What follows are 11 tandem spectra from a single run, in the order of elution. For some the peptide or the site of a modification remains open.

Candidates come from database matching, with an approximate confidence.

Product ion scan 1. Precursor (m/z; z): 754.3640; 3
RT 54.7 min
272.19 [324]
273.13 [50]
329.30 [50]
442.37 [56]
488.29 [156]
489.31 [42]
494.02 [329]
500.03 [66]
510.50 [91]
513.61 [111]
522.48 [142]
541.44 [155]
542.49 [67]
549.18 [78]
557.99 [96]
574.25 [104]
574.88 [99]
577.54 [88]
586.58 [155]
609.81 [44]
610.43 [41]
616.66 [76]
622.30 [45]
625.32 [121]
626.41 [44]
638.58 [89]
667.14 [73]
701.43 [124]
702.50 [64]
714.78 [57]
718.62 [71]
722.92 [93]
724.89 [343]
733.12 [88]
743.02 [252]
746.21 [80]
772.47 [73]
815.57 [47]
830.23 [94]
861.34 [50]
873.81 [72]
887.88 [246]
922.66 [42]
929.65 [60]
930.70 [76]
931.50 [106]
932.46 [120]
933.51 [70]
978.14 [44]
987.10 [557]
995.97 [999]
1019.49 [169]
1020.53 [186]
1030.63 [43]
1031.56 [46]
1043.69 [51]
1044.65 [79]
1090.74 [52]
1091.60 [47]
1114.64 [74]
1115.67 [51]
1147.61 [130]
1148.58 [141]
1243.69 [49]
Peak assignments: y2 +PR 272.19, y4 +SE 488.29, y5 +H 625.32, y6 +F 772.47, y7 +C[Carbamidomethyl] 932.46, y8 +S 1019.49, y8^2 510.50, y10 +GA 1147.61, y10^2 574.25, y11^2 +A 609.81, y12^2 +G 638.58, b1 +[TMT6plex]-V 329.30, b2 +L 442.37, b3 +V 541.44, b4 +C[Carbamidomethyl] 701.43, b6 +GG 815.57, b7 +N 929.65, b8^2 +G 494.02, b9 +G 1043.69, b9^2 522.48, b10 +A 1114.64, b10^2 557.99, b11^2 +G 586.58, b16^2 887.88, b11-H2O^2 577.54, y4 isotope 489.31, b3 isotope 542.49, y5 isotope 626.41, b4 isotope 702.50, y7 isotope 933.51, b10 isotope 1115.67
Ranked matches:
1. [TMT6plex]-VLVC[Carbamidomethyl]GGNGGAGASC[Carbamidomethyl]FHSEPR, 99%
Backbone bonds with an ion: 16 of 19

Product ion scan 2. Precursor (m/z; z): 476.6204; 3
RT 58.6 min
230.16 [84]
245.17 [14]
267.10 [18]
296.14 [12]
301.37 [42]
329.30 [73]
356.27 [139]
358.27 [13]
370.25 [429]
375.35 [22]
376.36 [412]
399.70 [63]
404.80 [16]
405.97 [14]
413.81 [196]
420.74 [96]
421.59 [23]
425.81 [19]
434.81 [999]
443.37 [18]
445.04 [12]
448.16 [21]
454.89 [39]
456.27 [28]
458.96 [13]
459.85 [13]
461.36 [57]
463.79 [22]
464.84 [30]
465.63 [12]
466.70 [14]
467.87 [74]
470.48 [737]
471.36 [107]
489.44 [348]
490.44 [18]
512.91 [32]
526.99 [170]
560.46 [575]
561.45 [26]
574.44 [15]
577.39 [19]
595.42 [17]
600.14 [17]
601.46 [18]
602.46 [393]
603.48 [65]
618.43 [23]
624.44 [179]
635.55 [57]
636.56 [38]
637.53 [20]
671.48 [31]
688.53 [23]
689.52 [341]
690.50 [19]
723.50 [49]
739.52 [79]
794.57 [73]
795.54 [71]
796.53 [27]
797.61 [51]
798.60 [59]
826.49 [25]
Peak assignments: y1 +K[TMT6plex] 376.36, y2 +L 489.44, y3 +A 560.46, y4 +E 689.52, y5 +H 826.49, y5^2 413.81, b3 +[TMT6plex]-QLM 602.46, b4 +H 739.52, b4^2 370.25, b5^2 +E 434.81, b6^2 +A 470.48, y4-H2O 671.48, b7^2 or y7-H2O^2 526.99, y2 isotope 490.44, y3 isotope 561.45, b3 isotope 603.48, y4 isotope 690.50
Ranked matches:
1. [TMT6plex]-QLMHEALK[TMT6plex], 99%
Backbone bonds with an ion: 5 of 7

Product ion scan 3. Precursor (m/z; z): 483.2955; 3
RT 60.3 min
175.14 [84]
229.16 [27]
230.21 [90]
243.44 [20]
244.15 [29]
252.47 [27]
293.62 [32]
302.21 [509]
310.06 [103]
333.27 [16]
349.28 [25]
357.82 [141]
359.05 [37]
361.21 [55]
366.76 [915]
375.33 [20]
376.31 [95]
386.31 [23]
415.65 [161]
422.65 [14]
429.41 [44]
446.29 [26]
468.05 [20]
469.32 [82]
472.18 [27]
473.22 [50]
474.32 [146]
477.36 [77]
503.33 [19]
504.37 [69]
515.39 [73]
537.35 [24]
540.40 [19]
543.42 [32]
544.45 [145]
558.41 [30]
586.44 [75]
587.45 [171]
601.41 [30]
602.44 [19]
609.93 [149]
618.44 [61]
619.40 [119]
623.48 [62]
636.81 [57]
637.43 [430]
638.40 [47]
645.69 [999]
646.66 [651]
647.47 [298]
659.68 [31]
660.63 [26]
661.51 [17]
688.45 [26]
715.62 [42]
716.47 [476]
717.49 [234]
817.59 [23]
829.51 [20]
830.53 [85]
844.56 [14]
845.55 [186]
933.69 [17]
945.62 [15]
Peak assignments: y1 +R 175.14, y3 +VS 361.21, y4 +L 474.32, y5 +L 587.45, y6 +E 716.47, y7 +L 829.51, y7^2 415.65, b3 +[TMT6plex]-EFL 619.40, b4^2 +L 366.76, b7^2 +ELL 544.45, b9^2 +VS 637.43, y2-H2O 244.15, b3-H2O 601.41, y6 isotope 717.49
Ranked matches:
1. [TMT6plex]-EFLLELLVSR, 90%
Backbone bonds with an ion: 6 of 9

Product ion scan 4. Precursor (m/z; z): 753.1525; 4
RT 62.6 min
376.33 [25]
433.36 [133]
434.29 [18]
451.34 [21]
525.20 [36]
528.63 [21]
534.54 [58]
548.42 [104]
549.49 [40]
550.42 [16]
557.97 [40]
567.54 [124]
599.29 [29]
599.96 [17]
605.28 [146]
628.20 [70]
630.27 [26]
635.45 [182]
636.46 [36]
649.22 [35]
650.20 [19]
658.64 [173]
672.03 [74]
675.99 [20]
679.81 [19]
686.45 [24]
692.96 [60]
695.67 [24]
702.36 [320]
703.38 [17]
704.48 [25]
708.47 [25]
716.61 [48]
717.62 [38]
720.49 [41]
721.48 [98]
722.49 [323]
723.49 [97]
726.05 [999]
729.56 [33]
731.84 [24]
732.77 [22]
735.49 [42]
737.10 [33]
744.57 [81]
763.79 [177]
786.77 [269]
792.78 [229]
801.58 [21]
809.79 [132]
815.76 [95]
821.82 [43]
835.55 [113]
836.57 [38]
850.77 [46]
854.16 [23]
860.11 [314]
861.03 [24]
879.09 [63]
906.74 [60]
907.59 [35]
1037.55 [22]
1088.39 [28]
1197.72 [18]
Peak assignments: y1 +K[TMT6plex] 376.33, y2 +G 433.36, y3 +D 548.42, y4 +S 635.45, y5 +S 722.49, y6 +I 835.55, y7 +A 906.74, y8 +M 1037.55, y9 +C[Carbamidomethyl] 1197.72, b5^2 451.34, b13^2 850.77, b13^3 567.54, b14^3 +L 605.28, b15^3 +C[Carbamidomethyl] 658.64, b16^3 +M 702.36, b17^2 +A 1088.39, b17^3 726.05, b18^3 +I 763.79, b21^3 +SSD 860.11, y5-H2O 704.48, b19^3 or b12-NH3^2 792.78, y2 isotope 434.29, y3 isotope 549.49, y4 isotope 636.46, y5 isotope 723.49, y6 isotope 836.57, y7 isotope 907.59
Ranked matches:
1. [TMT6plex]-GAEGK[TMT6plex]PPGHSSHVLC[Carbamidomethyl]MAISSDGK[TMT6plex], 99%
Backbone bonds with an ion: 11 of 22

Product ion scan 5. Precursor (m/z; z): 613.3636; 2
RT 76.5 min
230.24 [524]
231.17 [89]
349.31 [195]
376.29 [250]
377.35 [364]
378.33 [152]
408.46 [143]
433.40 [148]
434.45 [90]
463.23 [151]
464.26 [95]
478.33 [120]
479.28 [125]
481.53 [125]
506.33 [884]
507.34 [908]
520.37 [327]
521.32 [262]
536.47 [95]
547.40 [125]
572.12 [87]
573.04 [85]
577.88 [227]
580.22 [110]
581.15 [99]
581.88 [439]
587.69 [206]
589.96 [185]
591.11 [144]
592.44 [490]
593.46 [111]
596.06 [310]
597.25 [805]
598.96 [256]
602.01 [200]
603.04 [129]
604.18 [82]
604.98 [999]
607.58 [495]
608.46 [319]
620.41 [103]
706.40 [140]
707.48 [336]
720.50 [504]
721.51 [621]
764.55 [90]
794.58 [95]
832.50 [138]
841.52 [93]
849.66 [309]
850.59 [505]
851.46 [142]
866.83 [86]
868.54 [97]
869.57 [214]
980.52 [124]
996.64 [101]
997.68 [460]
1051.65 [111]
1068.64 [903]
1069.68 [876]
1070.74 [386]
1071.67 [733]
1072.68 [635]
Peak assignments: y1 +K[TMT6plex] 376.29, y3 +GS 520.37, y4 +S 607.58, y5 +L 720.50, y6 +E 849.66, b1 +[TMT6plex]-F 377.35, b2 +E 506.33, b4 +LS 706.40, b6 +GS 850.59, b6-H2O 832.50, a1 349.31, a2 478.33, b6 isotope 851.46
Ranked matches:
1. [TMT6plex]-FELSGSK[TMT6plex], 99%
Backbone bonds with an ion: 5 of 6

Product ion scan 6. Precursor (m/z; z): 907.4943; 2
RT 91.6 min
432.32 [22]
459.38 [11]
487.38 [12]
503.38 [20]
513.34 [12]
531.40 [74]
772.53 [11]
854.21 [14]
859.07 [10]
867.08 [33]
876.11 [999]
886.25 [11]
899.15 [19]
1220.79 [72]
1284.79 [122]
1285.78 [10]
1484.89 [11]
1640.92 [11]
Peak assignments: b3 +[TMT6plex]-SLT 531.40, b3-H2O 513.34, a3 503.38
Ranked matches:
1. [TMT6plex]-SLTC[Carbamidomethyl]TSAVEIM[Oxidation]K[TMT6plex], 60%

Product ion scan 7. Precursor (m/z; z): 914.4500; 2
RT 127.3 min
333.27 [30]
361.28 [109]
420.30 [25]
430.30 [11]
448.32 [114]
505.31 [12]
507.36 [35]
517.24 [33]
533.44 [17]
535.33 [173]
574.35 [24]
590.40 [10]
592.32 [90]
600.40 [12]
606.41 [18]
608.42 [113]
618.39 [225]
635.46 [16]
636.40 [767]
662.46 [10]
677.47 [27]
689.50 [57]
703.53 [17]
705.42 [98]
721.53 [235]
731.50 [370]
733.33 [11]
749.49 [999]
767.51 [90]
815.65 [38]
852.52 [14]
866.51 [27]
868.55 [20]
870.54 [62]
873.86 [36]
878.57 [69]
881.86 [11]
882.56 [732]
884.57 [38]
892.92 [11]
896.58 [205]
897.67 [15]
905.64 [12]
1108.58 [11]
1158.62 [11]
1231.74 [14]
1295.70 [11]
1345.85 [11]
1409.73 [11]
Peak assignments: y7 896.58, y7-H2O 878.57, y7 isotope 897.67
Ranked matches:
1. [TMT6plex]-AQNIM[Oxidation]ESFENPFR, 90%
Backbone bonds with an ion: 1 of 12

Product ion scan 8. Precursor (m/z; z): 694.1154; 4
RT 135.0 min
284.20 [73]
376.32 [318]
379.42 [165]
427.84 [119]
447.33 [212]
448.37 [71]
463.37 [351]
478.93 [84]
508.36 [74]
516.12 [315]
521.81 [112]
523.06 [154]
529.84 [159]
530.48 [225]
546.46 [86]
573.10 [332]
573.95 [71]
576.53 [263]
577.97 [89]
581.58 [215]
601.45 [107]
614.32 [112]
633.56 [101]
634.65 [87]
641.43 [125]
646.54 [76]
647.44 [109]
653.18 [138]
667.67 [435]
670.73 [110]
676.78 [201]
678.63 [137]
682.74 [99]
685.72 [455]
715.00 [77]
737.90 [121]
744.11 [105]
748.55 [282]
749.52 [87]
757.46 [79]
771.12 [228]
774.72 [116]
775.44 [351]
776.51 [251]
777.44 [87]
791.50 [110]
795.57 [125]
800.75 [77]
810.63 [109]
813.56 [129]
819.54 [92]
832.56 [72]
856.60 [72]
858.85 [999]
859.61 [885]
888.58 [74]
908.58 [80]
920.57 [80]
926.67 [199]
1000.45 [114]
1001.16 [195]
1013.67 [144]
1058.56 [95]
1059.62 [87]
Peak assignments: y1 +K[TMT6plex] 376.32, y2 +A 447.33, y3 +V 546.46, y4 +S 633.56, y5 +D 748.55, y6 +A 819.54, y7^2 +H 478.93, y12^2 774.72, y14^2 +PA 858.85, y16^2 +PW 1000.45, b3 +[TMT6plex]-YAH 601.45, b5 +SS 775.44, b7 +PW 1058.56, b7^2 529.84, b11^2 737.90, b16^2 1013.67, b5-H2O 757.46, b10-H2O^2 678.63, y14^3 or a3 573.10, y2 isotope 448.37, y5 isotope 749.52
Ranked matches:
1. [TMT6plex]-YAHSSPWPAFTETIHADSVAK[TMT6plex], 99%
Backbone bonds with an ion: 12 of 20

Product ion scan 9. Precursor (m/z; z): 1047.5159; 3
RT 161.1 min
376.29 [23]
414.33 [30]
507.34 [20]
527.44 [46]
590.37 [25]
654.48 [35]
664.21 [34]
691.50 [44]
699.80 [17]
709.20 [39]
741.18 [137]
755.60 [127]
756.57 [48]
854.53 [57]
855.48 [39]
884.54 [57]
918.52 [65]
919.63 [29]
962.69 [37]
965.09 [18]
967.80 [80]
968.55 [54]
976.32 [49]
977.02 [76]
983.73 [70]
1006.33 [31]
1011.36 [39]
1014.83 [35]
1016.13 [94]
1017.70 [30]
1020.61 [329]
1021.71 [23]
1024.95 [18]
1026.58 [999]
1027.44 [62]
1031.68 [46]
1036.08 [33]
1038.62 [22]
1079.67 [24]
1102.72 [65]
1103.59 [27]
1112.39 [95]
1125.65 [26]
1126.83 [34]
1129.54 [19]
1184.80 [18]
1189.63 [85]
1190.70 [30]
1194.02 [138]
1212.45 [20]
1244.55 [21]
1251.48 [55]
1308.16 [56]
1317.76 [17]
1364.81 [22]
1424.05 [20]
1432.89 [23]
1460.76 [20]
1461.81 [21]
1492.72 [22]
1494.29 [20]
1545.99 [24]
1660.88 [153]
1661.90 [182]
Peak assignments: y1 +K[TMT6plex] 376.29, y2 +M 507.34, y3 +M[Oxidation] 654.48, y5 +YT 918.52, y6 +L 1031.68, y7 +A 1102.72, y8 +S 1189.63, y11^2 +GPH 741.18, y16^2 1079.67, b2 +[TMT6plex]-AL 414.33, b3 +L 527.44, b5 +ID 755.60, b6 +E 884.54, b7 +V 983.73, b11 1545.99, b12 +D 1660.88, b18^2 1112.39, b8-H2O 1125.65, y18^2 or b19^2 1194.02, b5 isotope 756.57, y7 isotope 1103.59, y8 isotope 1190.70, b12 isotope 1661.90
Ranked matches:
1. [TMT6plex]-ALLIDEVC[Carbamidomethyl]C[Carbamidomethyl]QNDGPHSALYTM[Oxidation]MK[TMT6plex], 90%
2. [TMT6plex]-ALLIDEVC[Carbamidomethyl]C[Carbamidomethyl]QNDGPHSALYTMM[Oxidation]K[TMT6plex], 5%
Same sequence; the site is what is uncertain.
Backbone bonds with an ion: 14 of 22

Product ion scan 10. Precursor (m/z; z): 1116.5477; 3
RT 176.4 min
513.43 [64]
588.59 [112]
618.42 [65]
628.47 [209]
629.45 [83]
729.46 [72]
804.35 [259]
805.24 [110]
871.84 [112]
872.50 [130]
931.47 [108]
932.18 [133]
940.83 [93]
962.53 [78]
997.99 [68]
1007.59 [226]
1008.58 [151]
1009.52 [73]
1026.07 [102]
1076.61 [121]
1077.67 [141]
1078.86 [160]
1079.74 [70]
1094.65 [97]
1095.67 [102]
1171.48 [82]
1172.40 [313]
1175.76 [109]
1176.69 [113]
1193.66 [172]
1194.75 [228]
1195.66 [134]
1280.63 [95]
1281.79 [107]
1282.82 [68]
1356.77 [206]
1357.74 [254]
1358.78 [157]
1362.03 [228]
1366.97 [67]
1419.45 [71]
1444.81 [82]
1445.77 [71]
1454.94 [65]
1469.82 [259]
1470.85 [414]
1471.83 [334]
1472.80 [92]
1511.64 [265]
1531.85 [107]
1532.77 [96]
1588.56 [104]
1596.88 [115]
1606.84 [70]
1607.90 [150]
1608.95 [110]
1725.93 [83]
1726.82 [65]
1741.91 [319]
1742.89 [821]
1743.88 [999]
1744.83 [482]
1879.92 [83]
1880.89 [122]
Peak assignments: y6 618.42, y9 +C[Carbamidomethyl]LA 962.53, y12 +SC[Carbamidomethyl]A 1280.63, y16 1741.91, y16^2 871.84, y21^2 1171.48, b4 628.47, b5 +T 729.46, b7 +YD 1007.59, b8 +S 1094.65, b10 +VY 1356.77, b11 +L 1469.82, b12 +H 1606.84, y26-H2O^2 1444.81, b8-H2O 1076.61, b9-H2O or y11-H2O 1175.76, y11-NH3 or b9-NH3 1176.69, y11 or b9 1193.66, b4 isotope 629.45, b7 isotope 1008.58
Ranked matches:
1. [TMT6plex]-VLADTYDSVYLHPNSYSC[Carbamidomethyl]AC[Carbamidomethyl]LASGSVLR, 90%
Backbone bonds with an ion: 10 of 27

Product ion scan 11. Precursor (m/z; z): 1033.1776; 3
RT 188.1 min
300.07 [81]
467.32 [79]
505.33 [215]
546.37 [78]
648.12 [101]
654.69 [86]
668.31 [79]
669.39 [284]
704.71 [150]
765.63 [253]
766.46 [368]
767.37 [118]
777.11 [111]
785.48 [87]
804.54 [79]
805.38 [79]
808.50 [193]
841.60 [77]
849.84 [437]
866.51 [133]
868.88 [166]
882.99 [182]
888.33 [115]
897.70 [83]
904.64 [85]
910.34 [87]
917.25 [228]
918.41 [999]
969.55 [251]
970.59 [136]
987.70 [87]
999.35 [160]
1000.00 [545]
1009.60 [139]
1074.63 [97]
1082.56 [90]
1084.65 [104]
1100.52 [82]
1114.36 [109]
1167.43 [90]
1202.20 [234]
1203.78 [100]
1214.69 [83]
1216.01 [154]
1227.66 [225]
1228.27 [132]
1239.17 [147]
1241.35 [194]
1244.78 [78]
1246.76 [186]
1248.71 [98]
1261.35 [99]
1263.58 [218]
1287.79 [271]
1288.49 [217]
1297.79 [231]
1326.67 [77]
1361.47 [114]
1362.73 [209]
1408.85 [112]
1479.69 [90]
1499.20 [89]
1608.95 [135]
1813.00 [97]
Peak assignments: y2 +EK[TMT6plex] 505.33, y3 +Y 668.31, y5 +DW 969.55, y6 +M 1100.52, y7 +Y 1263.58, y8 +V 1362.73, y17^2 1167.43, b5 866.51, b10^2 704.71, b12^2 +AE 804.54, b13^2 +Q 868.88, b14^2 +V 918.41, b18^2 1216.01, y6-H2O 1082.56, y18-H2O^2 1214.69, y5 isotope 970.59
Ranked matches:
1. [TMT6plex]-C[Carbamidomethyl]VYITPMEALAEQVYMDWYEK[TMT6plex], 90%
Backbone bonds with an ion: 10 of 20

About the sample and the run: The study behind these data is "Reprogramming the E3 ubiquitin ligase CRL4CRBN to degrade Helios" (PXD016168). Sample source (organism): Homo sapiens. Sample conditions: run type: fraction series; strain: Jurkat; material: cells; health: T-cell acute lymphoblastic leukemia cell line; time: 4 hours; tmt channels: vehicle (DMSO) x3, ALV1 1 µM, ALV2 1 µM; fraction: 19. Protease: trypsin. Fragmentation by CID; spectra measured on Orbitrap Fusion Lumos. Fragment masses are of low resolution, good to about 0.5 m/z.